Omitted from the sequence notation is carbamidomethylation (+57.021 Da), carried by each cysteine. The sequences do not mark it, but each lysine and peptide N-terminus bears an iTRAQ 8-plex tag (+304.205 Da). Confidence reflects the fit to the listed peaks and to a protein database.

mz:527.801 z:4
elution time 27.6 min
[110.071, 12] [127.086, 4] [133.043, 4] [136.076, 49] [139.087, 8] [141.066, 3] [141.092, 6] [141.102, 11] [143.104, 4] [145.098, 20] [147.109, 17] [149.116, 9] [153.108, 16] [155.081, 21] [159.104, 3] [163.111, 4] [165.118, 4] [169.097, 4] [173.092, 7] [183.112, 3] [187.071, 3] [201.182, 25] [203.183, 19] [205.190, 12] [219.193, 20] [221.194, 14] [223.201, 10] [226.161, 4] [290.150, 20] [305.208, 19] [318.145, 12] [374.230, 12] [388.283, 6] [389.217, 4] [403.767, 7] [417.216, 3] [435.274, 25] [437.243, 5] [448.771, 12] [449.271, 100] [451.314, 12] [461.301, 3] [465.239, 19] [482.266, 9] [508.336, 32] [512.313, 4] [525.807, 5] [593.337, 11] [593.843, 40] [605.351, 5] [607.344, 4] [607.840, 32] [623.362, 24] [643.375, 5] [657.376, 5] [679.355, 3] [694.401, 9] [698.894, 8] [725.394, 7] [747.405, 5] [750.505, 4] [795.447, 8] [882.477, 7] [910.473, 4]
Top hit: CKPGYVTADGK
Assignment confidence: 99%
Mods: only the fixed ones; Monoisotopic mass: 2107.1864 Da; Matched intensity: 44%; Bonds covered: 8 of 10; Protein: Complement factor H (CFH, A0A452FF76); Organism: Capra hircus; Measured neutral mass: 2107.175 Da; Order not shown by the fragments: P3-Y5
Identified fragments:
- C(cam) immonium, 133.043
- Y immonium, 136.076
- y1^2+, 226.161
- whole tag, 305.208
- int. PGY, 318.145
- y5-H2O^2+, 389.217
- a1, 437.243
- b2^2+, 449.271
- y1, 451.314
- b1, 465.239
- y2, 508.336
- y3-H2O, 605.351
- b5^2+, 607.840
- y3, 623.362
- b6^2+, 657.376
- y4, 694.401
- b7-H2O^2+, 698.894
- y5, 795.447

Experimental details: Organism(s): Capra hircus. Sample conditions: strain: Anhui white goat; material: ovary; itraq mix: prepubertal and pubertal ovaries. Cleaved with trypsin. Acquired on Q Exactive HF.